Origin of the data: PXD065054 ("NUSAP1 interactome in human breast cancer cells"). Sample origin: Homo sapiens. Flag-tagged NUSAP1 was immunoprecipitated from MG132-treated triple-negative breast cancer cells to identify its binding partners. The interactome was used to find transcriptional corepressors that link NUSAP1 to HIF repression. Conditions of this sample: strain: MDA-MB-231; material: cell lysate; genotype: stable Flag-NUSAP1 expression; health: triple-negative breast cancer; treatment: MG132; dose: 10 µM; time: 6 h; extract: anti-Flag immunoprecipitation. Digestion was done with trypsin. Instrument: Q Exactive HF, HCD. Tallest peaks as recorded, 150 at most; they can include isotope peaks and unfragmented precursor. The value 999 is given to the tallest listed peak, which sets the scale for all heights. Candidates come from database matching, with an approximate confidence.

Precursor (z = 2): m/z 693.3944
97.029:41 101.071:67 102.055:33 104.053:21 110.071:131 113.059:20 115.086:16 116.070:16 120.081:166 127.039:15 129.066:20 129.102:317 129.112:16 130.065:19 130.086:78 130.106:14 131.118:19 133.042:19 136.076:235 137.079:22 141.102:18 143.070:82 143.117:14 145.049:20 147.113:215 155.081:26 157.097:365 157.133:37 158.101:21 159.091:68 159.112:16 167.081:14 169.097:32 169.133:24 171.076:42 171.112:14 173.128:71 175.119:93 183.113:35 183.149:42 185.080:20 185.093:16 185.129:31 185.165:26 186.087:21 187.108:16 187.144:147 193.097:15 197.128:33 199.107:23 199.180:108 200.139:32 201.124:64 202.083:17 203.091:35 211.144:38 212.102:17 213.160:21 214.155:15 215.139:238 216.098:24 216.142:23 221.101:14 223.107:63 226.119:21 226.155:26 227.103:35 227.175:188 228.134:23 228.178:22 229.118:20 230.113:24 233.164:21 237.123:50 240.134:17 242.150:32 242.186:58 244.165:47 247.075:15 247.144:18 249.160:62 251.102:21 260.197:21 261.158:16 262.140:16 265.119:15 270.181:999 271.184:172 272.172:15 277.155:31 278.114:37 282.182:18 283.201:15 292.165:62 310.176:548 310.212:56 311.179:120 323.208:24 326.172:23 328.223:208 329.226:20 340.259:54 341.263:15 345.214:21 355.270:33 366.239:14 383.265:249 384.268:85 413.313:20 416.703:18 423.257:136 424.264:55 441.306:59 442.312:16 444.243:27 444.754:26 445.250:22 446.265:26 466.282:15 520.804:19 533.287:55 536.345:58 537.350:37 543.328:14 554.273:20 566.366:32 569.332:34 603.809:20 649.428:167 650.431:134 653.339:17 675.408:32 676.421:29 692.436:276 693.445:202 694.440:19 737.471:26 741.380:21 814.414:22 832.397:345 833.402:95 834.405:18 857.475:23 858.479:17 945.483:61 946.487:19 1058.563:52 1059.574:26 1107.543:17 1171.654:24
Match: TIILIPSDLAC[+71.0371]R
Assignment confidence: 0.70
Next best: something else, probability 0.30
Precursor neutral mass: 1384.774 Da
Peak assignments:
175.119 → y1
533.287 → y4
832.397 → y7
416.703 → y7^2+
945.483 → y8
1058.563 → y9
1171.654 → y10
215.139 → b2
328.223 → b3
441.306 → b4
197.128 → b2-18
310.212 → b3-18
187.144 → a2
413.313 → a4
129.112 → Imm-R
216.142 → b2 iso1
329.226 → b3 iso1
442.312 → b4 iso1
833.402 → y7 iso1
834.405 → y7 iso2
946.487 → y8 iso1
1059.574 → y9 iso1